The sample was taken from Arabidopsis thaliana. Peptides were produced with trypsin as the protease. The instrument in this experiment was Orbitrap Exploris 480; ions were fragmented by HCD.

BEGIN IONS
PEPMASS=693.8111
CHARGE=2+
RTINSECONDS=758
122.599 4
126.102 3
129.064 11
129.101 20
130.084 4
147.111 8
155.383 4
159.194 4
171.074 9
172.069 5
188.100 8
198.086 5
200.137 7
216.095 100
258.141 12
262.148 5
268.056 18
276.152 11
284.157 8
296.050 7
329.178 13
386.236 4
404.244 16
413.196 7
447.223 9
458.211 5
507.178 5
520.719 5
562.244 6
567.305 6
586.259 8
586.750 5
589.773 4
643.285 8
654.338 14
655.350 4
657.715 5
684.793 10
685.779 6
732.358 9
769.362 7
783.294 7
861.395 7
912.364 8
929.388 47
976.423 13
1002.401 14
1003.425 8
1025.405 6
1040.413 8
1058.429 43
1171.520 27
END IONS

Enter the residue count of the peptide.
11 amino acid residues.

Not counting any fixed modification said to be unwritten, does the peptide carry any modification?
Yes, the peptide is modified: carbamidomethylation on C5.

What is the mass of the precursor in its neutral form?
1385.608 Da, found by subtracting 1.00728 from the m/z and multiplying the difference by 2.

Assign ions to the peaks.
147.111: y1+; 276.152: y2+; 404.244: y3+; 567.305: y4+; 654.338: y5+; 769.362: y6+; 929.388: y7+; 1058.429: y8+; 1171.520: y9+; 586.259: y9++; 643.285: y10++; 216.095: b2+; 329.178: b3+; 129.101: y1-H2O+; 130.084: y1-NH3+; 258.141: y2-H2O+; 386.236: y3-H2O+; 912.364: y7-NH3+; 1040.413: y8-H2O+; 520.719: y8-H2O++; 198.086: b2-H2O+; 188.100: a2+; 684.793: precursor-H2O++

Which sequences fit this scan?
TNLEC[+57.0215]DSYKEK (confidence 99%)

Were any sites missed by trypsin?
1 found, after K9.

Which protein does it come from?
26S proteasome regulatory subunit 6A homolog A (RPT5A, Q9SEI2), residues 46 to 56 (other genes whose proteins hold it: 4).

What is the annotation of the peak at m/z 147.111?
The annotation at m/z 147.111 is y1+, which stands for the last residue (K), charge 1+.

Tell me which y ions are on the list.
y1, y2, y3, y4, y5, y6, y7, y8, y9 and y10.